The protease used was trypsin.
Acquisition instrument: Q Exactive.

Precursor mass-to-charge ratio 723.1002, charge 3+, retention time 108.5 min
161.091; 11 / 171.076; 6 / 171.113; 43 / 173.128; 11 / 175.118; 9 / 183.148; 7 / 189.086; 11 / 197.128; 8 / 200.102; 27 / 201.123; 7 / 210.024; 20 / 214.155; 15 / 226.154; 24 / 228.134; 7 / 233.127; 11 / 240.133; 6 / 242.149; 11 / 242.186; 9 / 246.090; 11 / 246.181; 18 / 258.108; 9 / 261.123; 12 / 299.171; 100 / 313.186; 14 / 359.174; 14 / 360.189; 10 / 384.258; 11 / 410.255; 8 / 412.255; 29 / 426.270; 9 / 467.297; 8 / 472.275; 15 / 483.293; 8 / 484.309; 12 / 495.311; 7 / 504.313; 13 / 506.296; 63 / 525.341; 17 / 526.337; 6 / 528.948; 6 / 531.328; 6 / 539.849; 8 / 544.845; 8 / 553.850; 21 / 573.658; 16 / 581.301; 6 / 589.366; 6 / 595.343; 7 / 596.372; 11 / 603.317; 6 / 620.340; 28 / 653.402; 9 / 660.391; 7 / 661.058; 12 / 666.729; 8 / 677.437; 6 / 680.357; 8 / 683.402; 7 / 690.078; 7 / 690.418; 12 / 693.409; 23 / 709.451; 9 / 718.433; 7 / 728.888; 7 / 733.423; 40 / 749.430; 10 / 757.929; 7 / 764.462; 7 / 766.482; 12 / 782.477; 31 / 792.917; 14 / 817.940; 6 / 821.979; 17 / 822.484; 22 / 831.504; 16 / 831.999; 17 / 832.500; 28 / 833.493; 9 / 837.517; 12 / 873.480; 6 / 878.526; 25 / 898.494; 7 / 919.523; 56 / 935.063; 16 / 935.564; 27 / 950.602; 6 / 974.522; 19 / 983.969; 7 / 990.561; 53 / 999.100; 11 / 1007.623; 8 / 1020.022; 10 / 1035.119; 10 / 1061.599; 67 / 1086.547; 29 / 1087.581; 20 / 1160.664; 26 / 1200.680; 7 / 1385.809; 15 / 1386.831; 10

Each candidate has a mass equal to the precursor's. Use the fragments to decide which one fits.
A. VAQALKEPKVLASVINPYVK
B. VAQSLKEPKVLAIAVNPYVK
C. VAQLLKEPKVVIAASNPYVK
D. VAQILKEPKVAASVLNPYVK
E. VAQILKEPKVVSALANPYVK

D, sequence VAQILKEPKVAASVLNPYVK. Match counts for b and y ions: 14 for A, 8 for B, 21 for C, 26 for D and 21 for E.

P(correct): 99%
Fragment ions: y2 246.181; y4 506.296; y5 620.340; y6 733.423; y7 832.500; y8 919.523; y9 990.561; y10 1061.599; y11 1160.664; y13 1385.809; y13^2 693.409; y14^2 757.929; y15^2 821.979; y16^2 878.526; y17^2 935.063; y18^2 999.100; y19^3 690.078; b2 171.113; b3 299.171; b4 412.255; b5 525.341; b7 782.477; b9 1007.623; b9^2 504.313; b10^2 553.850; b11^2 589.366; b16^2 831.504; y5-NH3 603.317; b7-H2O 764.462; b9-H2O^2 495.311; b10-H2O^2 544.845; a4 384.258; internal AQ 200.102; internal QI-CO 214.155; internal PK 226.154; internal LN 228.134; internal PY-CO 233.127; internal QI 242.149; internal LK 242.186; internal PY 261.123; internal AQI 313.186; internal PYV 360.189; internal AQIL 426.270; internal PKVAA 467.297; internal KEPK 483.293; internal ILKE 484.309; y19^3 isotope 690.418; y15^2 isotope 822.484; b16^2 isotope 831.999; y17^2 isotope 935.564